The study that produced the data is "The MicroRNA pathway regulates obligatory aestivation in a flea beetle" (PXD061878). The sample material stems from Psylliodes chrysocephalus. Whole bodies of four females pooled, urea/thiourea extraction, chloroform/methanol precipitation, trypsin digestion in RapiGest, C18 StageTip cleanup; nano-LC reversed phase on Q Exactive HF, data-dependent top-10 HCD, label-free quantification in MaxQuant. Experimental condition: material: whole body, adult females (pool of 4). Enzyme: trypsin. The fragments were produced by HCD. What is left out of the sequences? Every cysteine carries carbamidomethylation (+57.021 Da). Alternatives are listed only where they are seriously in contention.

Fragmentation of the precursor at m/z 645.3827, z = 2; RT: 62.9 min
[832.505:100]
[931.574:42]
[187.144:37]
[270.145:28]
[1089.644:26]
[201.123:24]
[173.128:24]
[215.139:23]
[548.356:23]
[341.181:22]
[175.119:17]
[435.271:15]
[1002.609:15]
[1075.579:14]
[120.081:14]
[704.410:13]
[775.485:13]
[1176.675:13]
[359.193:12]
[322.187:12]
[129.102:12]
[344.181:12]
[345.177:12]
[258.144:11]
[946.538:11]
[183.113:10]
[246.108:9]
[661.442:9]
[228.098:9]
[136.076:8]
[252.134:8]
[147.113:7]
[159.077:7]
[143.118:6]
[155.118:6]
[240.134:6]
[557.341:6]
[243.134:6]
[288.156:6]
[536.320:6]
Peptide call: LSSAVGNILLFR, probability 99%
Calculated monoisotopic mass: 1288.7503 Da; Error: +0.4 ppm; Bonds covered: 11 of 11; From protein: cAMP-dependent protein kinase type II regulatory subunit (PSYICH_LOCUS11074, A0A9P0D4J9); Protein positions: 123-134; Observed mass: 1288.751 Da; Residues the ladder does not order: none
What each peak is:
832.505 y7
931.574 y8
270.145 b3-H2O
1089.644 y10
201.123 b2
173.128 a2
548.356 y4
341.181 b4-H2O
175.119 y1
435.271 y3
1002.609 y9
120.081 Imm-F
775.485 y6
1176.675 y11
359.193 b4
322.187 y2
345.177 int(SSAV)
258.144 int(SAV)
183.113 b2-H2O
246.108 int(SSA)
661.442 y5
228.098 int(SSA-H2O)
159.077 int(SA)
240.134 int(SAV-H2O)
288.156 b3
536.320 y10-H2O²⁺